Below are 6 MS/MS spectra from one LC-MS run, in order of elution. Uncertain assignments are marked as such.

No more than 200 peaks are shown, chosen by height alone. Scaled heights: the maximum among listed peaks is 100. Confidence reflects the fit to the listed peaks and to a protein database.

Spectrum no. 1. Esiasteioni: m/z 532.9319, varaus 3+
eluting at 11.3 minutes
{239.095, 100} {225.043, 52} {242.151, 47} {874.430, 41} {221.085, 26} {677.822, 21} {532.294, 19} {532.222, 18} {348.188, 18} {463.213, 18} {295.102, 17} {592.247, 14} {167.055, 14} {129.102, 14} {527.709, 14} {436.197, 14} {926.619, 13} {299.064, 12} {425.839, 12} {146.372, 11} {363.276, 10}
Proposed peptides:
  IQQSHQPNTVDNSK picked at isotope +1 (fairly confident)
Elemental formula: C65H106N22O25 | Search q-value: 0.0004 | Protein's organism: Dictyostelium discoideum | Order not shown by the fragments: I1-Q2, Q3-Q6, P7-V10, N12-K14
Peak assignments:
- b_2, 242.151
- y_8, 874.430
- y_12(2+), 677.822
- y_3, 348.188
- y_4, 463.213
- y_1-H2O, 129.102

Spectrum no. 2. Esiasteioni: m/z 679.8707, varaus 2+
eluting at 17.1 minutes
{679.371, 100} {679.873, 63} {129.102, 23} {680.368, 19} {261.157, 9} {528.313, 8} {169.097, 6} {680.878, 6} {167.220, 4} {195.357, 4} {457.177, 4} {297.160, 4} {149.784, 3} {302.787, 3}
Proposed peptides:
  KTEETVAAPAVNK picked at isotope +1 (tentative)
Peak assignments:
- prec(2+), 679.371
- prec(2+) iso1, 679.873
- y_1-H2O, 129.102
- y_2, 261.157
- y_5, 528.313

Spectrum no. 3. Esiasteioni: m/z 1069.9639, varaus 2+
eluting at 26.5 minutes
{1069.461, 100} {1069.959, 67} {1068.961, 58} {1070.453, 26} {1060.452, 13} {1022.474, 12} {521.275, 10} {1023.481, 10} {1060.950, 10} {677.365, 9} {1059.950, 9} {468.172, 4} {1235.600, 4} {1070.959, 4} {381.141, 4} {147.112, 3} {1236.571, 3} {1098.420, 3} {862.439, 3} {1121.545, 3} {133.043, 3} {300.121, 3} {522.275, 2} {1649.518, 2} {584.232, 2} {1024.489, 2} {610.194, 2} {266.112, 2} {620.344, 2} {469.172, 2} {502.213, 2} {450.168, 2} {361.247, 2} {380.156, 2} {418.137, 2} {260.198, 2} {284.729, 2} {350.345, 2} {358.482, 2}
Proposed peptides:
  QGPDSC[+57.0215]EQNVC[+57.0215]NAGVC[+57.0215]TIK picked at isotope +2 (confident)
Elemental formula: C83H137N27O33S3 | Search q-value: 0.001 | Protein's organism: Dictyostelium discoideum | Order not shown by the fragments: Q1-Q8, N12-A13
Peak assignments:
- prec(2+) iso1, 1069.461
- prec(2+) iso2, 1069.959
- prec(2+), 1068.961
- prec(2+) iso3, 1070.453
- prec-NH3(2+), 1060.452
- y_9, 1022.474
- y_4, 521.275
- y_9 iso1, 1023.481
- prec-NH3(2+) iso1, 1060.950
- y_6, 677.365
- prec-H2O(2+), 1059.950
- b_5-NH3, 468.172
- y_11, 1235.600
- b_4-NH3, 381.141
- y_1, 147.112
- b_10-NH3, 1098.420
- y_8, 862.439
- y_10, 1121.545
- C(cam) immonium, 133.043
- internal PDS, 300.121
- y_4 iso1, 522.275
- y_9 iso2, 1024.489
- b_3-NH3, 266.112
- y_5, 620.344
- b_5-NH3 iso1, 469.172
- y_3, 361.247
- b_4-H2O, 380.156
- internal C[+57.0215]EQ, 418.137
- y_2, 260.198

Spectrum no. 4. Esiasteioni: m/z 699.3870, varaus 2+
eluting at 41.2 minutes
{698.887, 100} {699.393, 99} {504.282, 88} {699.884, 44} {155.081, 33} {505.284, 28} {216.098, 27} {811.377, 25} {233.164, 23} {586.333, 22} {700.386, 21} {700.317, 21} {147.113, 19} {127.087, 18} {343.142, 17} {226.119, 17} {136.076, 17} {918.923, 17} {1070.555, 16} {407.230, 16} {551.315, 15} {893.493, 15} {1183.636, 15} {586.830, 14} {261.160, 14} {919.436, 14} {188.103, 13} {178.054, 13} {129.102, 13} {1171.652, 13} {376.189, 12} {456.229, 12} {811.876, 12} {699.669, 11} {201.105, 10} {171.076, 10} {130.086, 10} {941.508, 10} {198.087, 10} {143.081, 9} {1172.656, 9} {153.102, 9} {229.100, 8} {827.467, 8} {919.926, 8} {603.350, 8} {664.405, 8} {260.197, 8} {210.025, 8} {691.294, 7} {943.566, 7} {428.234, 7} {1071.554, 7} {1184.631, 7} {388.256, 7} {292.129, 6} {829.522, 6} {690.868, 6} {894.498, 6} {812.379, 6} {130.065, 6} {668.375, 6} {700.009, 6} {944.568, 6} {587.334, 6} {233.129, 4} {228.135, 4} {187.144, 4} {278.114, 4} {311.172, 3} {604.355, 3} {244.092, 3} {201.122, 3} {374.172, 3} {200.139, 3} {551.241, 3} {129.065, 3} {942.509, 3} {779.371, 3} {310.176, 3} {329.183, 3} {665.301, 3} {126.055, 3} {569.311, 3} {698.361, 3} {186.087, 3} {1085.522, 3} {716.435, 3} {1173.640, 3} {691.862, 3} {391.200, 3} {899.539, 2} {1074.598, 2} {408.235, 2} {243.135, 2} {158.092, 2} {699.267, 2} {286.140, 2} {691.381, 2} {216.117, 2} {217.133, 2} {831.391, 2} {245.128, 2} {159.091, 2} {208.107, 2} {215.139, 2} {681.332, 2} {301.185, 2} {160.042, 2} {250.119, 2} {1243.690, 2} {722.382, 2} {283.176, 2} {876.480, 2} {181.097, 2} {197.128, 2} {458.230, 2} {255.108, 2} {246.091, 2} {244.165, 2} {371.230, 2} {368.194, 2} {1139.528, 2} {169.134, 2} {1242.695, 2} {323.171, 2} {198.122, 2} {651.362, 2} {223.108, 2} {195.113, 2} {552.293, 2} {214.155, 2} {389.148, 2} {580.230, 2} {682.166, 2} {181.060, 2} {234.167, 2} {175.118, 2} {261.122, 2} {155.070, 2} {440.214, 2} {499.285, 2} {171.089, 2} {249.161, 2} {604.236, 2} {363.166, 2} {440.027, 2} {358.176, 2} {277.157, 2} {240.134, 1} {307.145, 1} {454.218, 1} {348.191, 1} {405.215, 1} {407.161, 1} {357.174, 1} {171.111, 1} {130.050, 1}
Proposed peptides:
  GPAPMNLIVPPYK picked at isotope +1 (confident)
Elemental formula: C66H105N15O16S | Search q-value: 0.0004 | Protein's organism: Dictyostelium discoideum | Order not shown by the fragments: G1-P2
Peak assignments:
- prec(2+), 698.887
- prec(2+) iso1, 699.393
- y_4, 504.282
- b_2, 155.081
- y_4 iso1, 505.284
- y_10(2+), 586.333
- y_1, 147.113
- a_2, 127.087
- internal PMN, 343.142
- b_3, 226.119
- Y immonium, 136.076
- y_3, 407.230
- b_9, 893.493
- y_10(2+) iso1, 586.830
- y_1-H2O, 129.102
- y_10, 1171.652
- internal PMNL, 456.229
- y_1-NH3, 130.086
- y_10 iso1, 1172.656
- y_5, 603.350
- y_8, 943.566
- y_7, 829.522
- b_9 iso1, 894.498
- y_8 iso1, 944.568
- y_10(2+) iso2, 587.334
- y_5 iso1, 604.355
- y_2, 310.176
- internal PMNLI, 569.311
- y_6, 716.435
- y_9, 1074.598
- y_3 iso1, 408.235
- b_3-H2O, 208.107
- b_7, 681.332
- y_11 iso1, 1243.690
- y_11, 1242.695
- b_4, 323.171
- a_3, 198.122
- internal PPY, 358.176
- b_5, 454.218

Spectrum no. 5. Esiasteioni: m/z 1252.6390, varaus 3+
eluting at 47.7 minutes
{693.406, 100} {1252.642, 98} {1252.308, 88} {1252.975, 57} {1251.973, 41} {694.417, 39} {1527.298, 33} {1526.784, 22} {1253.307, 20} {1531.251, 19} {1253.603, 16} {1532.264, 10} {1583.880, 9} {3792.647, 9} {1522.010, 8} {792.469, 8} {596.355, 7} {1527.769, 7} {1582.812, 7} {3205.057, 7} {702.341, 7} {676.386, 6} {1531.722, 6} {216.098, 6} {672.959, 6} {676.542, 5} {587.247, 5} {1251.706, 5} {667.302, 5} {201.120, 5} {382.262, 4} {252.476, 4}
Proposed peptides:
  VTATNSQPSSDDLDELLKGLSPSTTTTTTVPPPVQR picked at isotope +2 (tentative)
Peak assignments:
- y_6, 693.406
- prec(3+) iso2, 1252.642
- prec(3+) iso1, 1252.308
- prec(3+) iso3, 1252.975
- prec(3+), 1251.973
- y_29(2+) iso1, 1527.298
- y_29(2+), 1526.784
- b_30(2+), 1531.251
- y_7, 792.469
- y_5, 596.355
- b_7, 702.341
- y_6-NH3, 676.386
- internal TN, 216.098
- b_2, 201.120

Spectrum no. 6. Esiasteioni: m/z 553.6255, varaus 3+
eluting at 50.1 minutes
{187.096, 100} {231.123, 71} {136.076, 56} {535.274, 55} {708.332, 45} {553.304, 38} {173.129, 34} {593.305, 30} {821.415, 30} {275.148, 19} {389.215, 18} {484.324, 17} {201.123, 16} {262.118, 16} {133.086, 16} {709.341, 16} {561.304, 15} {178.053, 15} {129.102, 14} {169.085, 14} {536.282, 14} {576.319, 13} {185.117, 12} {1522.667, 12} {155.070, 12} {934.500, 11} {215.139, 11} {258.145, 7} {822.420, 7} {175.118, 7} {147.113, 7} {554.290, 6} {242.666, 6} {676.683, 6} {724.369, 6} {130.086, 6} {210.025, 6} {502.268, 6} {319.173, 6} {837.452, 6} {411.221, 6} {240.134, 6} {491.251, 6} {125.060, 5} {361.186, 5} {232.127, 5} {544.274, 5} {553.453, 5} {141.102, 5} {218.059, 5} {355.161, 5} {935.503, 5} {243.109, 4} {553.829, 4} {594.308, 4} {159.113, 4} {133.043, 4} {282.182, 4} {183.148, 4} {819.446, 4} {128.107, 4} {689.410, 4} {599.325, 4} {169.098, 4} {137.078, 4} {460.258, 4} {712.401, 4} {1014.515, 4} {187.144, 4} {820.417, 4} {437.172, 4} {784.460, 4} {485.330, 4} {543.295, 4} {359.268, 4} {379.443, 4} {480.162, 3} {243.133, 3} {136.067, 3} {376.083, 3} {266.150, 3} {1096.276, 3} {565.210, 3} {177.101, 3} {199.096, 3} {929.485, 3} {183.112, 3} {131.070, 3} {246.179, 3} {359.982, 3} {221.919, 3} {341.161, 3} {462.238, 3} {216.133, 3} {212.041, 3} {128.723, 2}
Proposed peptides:
  TVFNVYLLDGFNQK picked at isotope +1 (confident)
Elemental formula: C78H116N18O22 | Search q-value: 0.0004 | Protein's organism: Dictyostelium discoideum | Order not shown by the fragments: T1-V2, F3-N4, G10-F11, N12-Q13
Peak assignments:
- Y immonium, 136.076
- y_6, 708.332
- a_2, 173.129
- y_5, 593.305
- y_7, 821.415
- y_3, 389.215
- b_2, 201.123
- y_6 iso1, 709.341
- b_5, 561.304
- y_1-H2O, 129.102
- y_8, 934.500
- y_2-NH3, 258.145
- y_7 iso1, 822.420
- y_1, 147.113
- b_6, 724.369
- y_1-NH3, 130.086
- b_7, 837.452
- internal VFN, 361.186
- b_5-NH3, 544.274
- y_8 iso1, 935.503
- y_5 iso1, 594.308
- b_7-H2O, 819.446
- Y immonium iso1, 137.078
- internal VFNV, 460.258
- b_7-NH3, 820.417
- b_5-H2O, 543.295
- b_2-H2O, 183.112
- b_4, 462.238

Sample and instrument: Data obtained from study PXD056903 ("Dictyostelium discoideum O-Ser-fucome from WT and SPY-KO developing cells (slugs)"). The specimen is from Dictyostelium discoideum. Conditions of this sample: strain: AX3; genotype: wild type; treatment: immunoprecipitation with anti-O-Ser-fucose antibody; extract: anti-FOS immunoprecipitate. The protein sample was treated with trypsin for digestion. The instrument in this experiment was Q Exactive Plus; ions were fragmented by HCD.